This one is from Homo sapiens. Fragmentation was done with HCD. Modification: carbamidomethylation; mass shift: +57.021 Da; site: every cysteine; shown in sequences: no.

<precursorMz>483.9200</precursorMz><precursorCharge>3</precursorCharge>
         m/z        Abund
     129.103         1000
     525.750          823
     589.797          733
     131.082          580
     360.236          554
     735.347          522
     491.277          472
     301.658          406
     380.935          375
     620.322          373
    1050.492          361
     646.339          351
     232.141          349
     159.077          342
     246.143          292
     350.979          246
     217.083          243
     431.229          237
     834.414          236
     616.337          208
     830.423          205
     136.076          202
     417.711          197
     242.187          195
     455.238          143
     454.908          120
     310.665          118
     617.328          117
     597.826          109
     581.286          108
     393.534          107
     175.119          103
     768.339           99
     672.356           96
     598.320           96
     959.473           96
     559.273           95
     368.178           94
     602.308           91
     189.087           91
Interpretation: SALKSEVDEMKGR - high
Chemical formula: C59H104N18O22S; Calculated monoisotopic mass: 1448.7293 Da; Share of listed intensity explained: 78%; From protein: Intraflagellar transport protein 81 homolog (IFT81, Q8WYA0); Protein's organism: Homo sapiens; Observed mass: 1448.738 Da; Order not fixed by the main ion series: S5-E6
Peaks accounted for:
| m/z | ion |
|---|---|
| 525.750 | y9 2+ |
| 589.797 | y10 2+ |
| 131.082 | a2 |
| 360.236 | y3 |
| 735.347 | y6 |
| 491.277 | y4 |
| 301.658 | y5-H2O 2+ |
| 620.322 | y5 |
| 1050.492 | y9 |
| 646.339 | y11 2+ |
| 232.141 | y2 |
| 159.077 | b2 |
| 246.143 | y4 2+ |
| 217.083 | internal-SE |
| 431.229 | y11 3+ |
| 834.414 | y7 |
| 616.337 | b6 |
| 830.423 | b8 |
| 417.711 | y7 2+ |
| 242.187 | internal-LK |
| 454.908 | y12 3+ |
| 310.665 | y5 2+ |
| 581.286 | y10-NH3 2+ |
| 393.534 | y10 3+ |
| 175.119 | y1 |
| 598.320 | b6-H2O |
| 959.473 | b9 |
| 368.178 | y6 2+ |
| 602.308 | y5-H2O |
| 189.087 | internal-SE-CO |